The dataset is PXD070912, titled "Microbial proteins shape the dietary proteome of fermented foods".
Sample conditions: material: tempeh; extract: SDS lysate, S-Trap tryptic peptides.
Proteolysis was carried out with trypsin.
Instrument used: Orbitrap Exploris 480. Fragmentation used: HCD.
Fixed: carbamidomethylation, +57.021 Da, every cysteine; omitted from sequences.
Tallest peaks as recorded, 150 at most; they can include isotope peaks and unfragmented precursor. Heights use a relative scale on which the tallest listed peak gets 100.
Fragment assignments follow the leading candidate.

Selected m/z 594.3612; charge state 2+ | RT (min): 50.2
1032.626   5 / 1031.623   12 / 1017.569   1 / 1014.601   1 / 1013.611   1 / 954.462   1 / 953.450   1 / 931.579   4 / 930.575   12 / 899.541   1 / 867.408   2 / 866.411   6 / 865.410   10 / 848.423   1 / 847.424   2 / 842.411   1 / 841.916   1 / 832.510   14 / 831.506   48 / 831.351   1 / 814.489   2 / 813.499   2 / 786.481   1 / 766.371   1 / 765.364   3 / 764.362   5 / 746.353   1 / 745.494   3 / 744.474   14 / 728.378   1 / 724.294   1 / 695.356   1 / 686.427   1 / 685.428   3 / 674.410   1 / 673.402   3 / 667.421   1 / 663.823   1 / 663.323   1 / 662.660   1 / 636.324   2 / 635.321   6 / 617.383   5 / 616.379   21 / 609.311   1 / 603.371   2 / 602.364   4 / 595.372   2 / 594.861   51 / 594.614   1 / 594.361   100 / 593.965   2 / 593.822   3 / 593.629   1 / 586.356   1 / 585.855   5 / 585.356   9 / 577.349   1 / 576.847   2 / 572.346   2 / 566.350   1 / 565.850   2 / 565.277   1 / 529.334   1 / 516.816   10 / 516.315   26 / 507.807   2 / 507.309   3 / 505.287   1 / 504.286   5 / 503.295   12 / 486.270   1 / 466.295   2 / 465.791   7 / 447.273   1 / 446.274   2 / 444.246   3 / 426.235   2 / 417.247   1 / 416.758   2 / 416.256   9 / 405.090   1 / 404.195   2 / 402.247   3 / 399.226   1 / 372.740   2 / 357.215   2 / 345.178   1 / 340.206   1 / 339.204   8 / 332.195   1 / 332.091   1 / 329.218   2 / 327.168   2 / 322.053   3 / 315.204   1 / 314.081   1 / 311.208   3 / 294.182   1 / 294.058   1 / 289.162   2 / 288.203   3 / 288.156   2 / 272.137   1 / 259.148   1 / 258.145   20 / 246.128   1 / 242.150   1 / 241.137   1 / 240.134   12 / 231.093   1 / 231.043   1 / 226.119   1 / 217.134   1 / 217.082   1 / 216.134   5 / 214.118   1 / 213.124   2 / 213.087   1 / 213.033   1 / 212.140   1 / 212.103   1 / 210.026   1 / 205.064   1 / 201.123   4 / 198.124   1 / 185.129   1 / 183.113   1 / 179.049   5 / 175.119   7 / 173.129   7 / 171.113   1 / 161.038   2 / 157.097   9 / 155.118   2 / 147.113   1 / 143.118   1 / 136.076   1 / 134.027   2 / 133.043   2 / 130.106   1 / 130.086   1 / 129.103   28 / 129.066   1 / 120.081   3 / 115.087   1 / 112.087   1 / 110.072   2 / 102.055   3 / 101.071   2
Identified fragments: Imm-R-NH3 = 112.087, a2 = 129.103, a2 isotope = 130.106, b2 = 157.097, int VT-CO = 173.129, y1 = 175.119, int VT-H2O = 183.113, int SK-H2O = 198.124, int VT = 201.123, int SK = 216.134, b3-H2O = 240.134, b3-H2O isotope = 241.137, b3 = 258.145, b3 isotope = 259.148, y2-NH3 = 272.137, int TVS = 288.156, y2 = 289.162, int VSK = 315.204, a4 = 329.218, b4-H2O = 339.204, b4-H2O isotope = 340.206, b4 = 357.215, y6++ = 372.740, y3 = 402.247, y7++ = 416.256, y7++ isotope = 416.758, b5-H2O = 426.235, b5 = 444.246, y8++ = 465.791, y8++ isotope = 466.295, y4-NH3 = 486.270, y4 = 503.295, b10++ = 507.309, b10++ isotope = 507.807, y9++ = 516.315, y9++ isotope = 516.816, y10++ = 565.850, y10++ isotope = 566.350, b6 = 572.346, parent-H2O++ = 585.356, parent-H2O++ isotope = 585.855, parent-H2O++ 2nd isotope = 586.356, parent++ = 594.361, parent++ isotope = 594.861, y5 = 616.379, y5 isotope = 617.383, b7-H2O = 667.421, b7 = 685.428, b7 isotope = 686.427, y6 = 744.474, b8 = 786.481, y7-H2O = 813.499, y7 = 831.506, y7 isotope = 832.510, y8 = 930.575, y8 isotope = 931.579, y9-NH3 = 1014.601, y9 = 1031.623, y9 isotope = 1032.626
Leading candidate: GVTVSKLTLNR
Probability correct: 0.99
Modifications: none
Chemical formula: C51H94N16O16
Calculated monoisotopic mass: 1186.7034 Da
Mass error: +3.8 ppm
Share of listed intensity explained: 77%
Backbone bonds with an ion: 10 of 10
Measured neutral mass: 1186.708 Da